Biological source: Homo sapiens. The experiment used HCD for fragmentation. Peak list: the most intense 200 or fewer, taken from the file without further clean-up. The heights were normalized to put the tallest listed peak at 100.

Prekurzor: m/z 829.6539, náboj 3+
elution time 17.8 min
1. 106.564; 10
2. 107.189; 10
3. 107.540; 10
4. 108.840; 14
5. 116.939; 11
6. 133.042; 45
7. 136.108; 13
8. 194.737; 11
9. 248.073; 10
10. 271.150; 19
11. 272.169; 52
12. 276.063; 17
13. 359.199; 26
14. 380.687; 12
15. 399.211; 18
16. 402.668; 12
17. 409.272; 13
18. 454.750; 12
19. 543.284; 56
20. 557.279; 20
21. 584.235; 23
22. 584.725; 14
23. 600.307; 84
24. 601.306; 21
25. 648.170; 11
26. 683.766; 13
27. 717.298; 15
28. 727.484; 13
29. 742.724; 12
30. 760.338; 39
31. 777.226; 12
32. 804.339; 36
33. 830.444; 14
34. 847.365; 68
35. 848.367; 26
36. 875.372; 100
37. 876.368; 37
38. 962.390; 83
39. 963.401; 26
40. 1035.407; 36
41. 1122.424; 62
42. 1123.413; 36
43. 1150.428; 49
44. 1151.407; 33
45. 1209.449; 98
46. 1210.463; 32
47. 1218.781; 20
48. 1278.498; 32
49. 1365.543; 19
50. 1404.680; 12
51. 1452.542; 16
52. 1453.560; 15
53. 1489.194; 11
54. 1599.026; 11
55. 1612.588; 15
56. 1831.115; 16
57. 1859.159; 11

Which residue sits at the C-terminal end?
R = arginine.

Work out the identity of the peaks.
b8 875.372 | y11 1209.449 | y6 600.307 | y9 962.390 | y8 847.365 | y10 1122.424 | y5 543.284 | y2 272.169 | b10 1150.428 | imm(C(cam)) 133.042 | y7 760.338 | b8+i 876.368 | b9 1035.407 | b7 804.339 | y11+i 1210.463 | b11 1278.498 | y3 359.199 | y8+i 848.367 | y9+i 963.401 | y6+i 601.306 | b5 557.279 | b12 1365.543 | b2 271.150 | b3 399.211 | int. C[Carbamidomethyl]D 276.063 | y13 1452.542 | b6 717.298 | y14 1612.588 | b7(2+) 402.668

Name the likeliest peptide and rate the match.
NRQGTC[Carbamidomethyl]SAC[Carbamidomethyl]DQSC[Carbamidomethyl]DSC[Carbamidomethyl]GPSSPR
How sure: firm, 99%

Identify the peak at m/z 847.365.
At m/z 847.365 the ion is y8, which denotes the last 8 residues (SCGPSSPR), charge 1+.

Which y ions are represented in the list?
y2, y3, y5, y6, y7, y8, y9, y10, y11, y13 and y14.

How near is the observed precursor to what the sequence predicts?
The expected m/z is 829.6549, making the error -1.2 ppm.